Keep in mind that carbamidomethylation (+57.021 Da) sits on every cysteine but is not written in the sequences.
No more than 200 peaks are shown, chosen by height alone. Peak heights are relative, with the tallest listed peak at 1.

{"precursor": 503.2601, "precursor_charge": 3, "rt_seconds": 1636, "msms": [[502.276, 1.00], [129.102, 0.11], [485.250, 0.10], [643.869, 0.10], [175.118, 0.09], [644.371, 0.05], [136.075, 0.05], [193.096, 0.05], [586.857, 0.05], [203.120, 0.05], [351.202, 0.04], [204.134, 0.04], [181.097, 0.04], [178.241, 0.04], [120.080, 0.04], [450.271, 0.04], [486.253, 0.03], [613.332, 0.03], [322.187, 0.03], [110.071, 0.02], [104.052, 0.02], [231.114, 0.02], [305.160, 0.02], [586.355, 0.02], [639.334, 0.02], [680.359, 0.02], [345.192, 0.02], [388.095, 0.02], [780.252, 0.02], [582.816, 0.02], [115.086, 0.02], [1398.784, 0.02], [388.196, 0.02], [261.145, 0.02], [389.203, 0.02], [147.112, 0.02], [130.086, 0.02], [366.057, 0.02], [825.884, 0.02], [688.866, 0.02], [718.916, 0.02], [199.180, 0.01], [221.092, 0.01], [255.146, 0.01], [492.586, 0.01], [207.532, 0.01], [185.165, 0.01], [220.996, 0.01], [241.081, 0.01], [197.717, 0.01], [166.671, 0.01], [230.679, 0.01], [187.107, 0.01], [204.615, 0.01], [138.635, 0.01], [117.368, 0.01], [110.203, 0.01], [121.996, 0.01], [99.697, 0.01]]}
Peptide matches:
1. MVNHDGKIYVFGK | firm, 99%
PTMs: none
Formula: C69H106N18O18S
Theoretical neutral mass: 1506.7653 Da
Mass error: -4.5 ppm
Intensity explained: 22%
Cleavages seen: 7 of 12
Measured neutral mass: 1506.758 Da
Stretches of unproven order: N3-I8
Peak labels: imm. M (104.052); imm. H (110.071); imm. F (120.080); y1-H2O (129.102); y1-NH3 (130.086); imm. Y (136.075); y1 (147.112); y2-NH3 (187.107); a2 (203.120); y2 (204.134); b2 (231.114); y3 (351.202); y4 (450.271); y5 (613.332); y11^2 (639.334); y12-NH3^2 (680.359); y12^2 (688.866)

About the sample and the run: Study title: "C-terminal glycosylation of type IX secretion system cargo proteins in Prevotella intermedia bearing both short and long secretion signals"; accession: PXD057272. Organism(s): Prevotella intermedia ATCC 25611 = DSM 20706. The sample: strain: ATCC 25611; medium: brain-heart infusion and tryptic soy broth with hemin, vitamin K and cysteine; time: 24 h growth. Digestion protease: trypsin. Instrument of acquisition: Orbitrap Fusion Lumos.